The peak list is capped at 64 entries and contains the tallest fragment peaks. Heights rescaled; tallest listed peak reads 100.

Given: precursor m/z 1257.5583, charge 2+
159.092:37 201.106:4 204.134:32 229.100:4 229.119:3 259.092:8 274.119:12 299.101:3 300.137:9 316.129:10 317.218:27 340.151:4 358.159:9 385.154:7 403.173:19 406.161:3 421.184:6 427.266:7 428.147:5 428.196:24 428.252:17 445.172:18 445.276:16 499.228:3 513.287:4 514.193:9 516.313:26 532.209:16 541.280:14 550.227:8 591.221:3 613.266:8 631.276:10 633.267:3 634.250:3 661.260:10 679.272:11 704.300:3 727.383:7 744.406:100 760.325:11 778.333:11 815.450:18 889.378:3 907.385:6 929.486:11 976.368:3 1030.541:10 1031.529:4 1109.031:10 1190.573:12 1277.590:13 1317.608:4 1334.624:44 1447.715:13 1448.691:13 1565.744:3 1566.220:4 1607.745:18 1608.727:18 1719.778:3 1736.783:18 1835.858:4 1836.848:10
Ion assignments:
y2+: 204.134
y3+: 317.218
y4+: 445.276
y5+: 516.313
y7+: 744.406
y8+: 815.450
y9+: 929.486
y10+: 1030.541
y11+: 1190.573
y12+: 1277.590
y13+: 1334.624
y14+: 1447.715
y15+: 1607.745
y16+: 1736.783
y17+: 1835.858
b3+: 421.184
b4+: 550.227
b5+: 679.272
b6+: 778.333
b7+: 907.385
y4-H2O+: 427.266
y4-NH3+: 428.252
y7-NH3+: 727.383
y13-NH3+: 1317.608
y16-NH3+: 1719.778
b3-H2O+: 403.173
b4-H2O+: 532.209
b5-H2O+: 661.260
b6-H2O+: 760.325
b7-H2O+: 889.378
int PM-CO: 201.106
int PM: 229.100
int EV: 229.119
int EE: 259.092
int SW: 274.119
int APM: 300.137
int WE: 316.129
int EEV-H2O: 340.151
int EEV: 358.159
int PMAQ: 428.196
int WEE: 445.172
int PMAQI: 541.280
immonium W: 159.092
Possible peptides:
* FSWEEVEC(cam)LGSC(cam)TNAPMAQIGK: 0.99
PTMs: carbamidomethylation on C8 and carbamidomethylation on C12
Elemental formula: C107H164N28O36S3
Calculated monoisotopic mass: 2513.1025 Da
Bond coverage: 17 of 21
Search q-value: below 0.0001

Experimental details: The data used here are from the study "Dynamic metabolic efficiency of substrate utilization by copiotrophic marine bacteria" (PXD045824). The study's record names Alteromonas macleodii and Ruegeria pomeroyi DSS-3. The peptides come from proteins digested with trypsin. Spectra were acquired on Orbitrap Fusion.